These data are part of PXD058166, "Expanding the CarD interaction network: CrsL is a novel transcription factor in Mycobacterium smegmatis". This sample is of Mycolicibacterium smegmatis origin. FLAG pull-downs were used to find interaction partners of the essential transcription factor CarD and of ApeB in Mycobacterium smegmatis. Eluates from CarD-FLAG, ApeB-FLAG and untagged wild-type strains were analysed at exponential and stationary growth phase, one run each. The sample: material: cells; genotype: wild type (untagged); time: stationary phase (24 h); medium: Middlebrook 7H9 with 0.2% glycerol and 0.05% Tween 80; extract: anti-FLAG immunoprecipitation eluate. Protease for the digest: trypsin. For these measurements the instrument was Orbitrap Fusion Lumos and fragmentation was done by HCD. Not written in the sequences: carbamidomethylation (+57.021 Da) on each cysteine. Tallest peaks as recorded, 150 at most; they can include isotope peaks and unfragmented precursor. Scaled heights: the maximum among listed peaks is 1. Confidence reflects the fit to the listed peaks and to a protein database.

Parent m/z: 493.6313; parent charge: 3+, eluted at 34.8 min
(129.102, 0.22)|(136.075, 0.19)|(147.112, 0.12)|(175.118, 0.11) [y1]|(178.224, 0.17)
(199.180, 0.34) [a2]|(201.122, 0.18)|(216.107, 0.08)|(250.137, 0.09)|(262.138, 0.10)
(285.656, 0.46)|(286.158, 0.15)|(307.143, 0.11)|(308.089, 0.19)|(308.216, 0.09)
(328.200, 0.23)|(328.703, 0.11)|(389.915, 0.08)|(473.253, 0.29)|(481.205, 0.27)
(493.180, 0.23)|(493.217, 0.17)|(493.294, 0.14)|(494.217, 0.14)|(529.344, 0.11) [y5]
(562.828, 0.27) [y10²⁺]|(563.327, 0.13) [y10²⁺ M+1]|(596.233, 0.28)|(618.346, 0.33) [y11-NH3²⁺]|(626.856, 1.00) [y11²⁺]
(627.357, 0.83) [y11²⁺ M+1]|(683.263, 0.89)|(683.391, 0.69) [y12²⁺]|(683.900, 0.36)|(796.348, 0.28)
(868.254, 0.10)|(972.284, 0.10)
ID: LLQQRPVDLLGAR - 90%
PTMs: none; Precursor error: -0.6 ppm; Share of listed intensity explained: 40%; Protein match: Efflux ABC transporter, permease protein (MSMEG_2522, A0QVC1); Location: 382-394; Protein's organism: Mycolicibacterium smegmatis
Probably co-isolated: CLKAPILSDSSCK/3 at m/z 493.58, with y1 147.112, y2 307.143, b4 473.253, y4 481.205, y5 596.233, y6 683.263, y7 796.348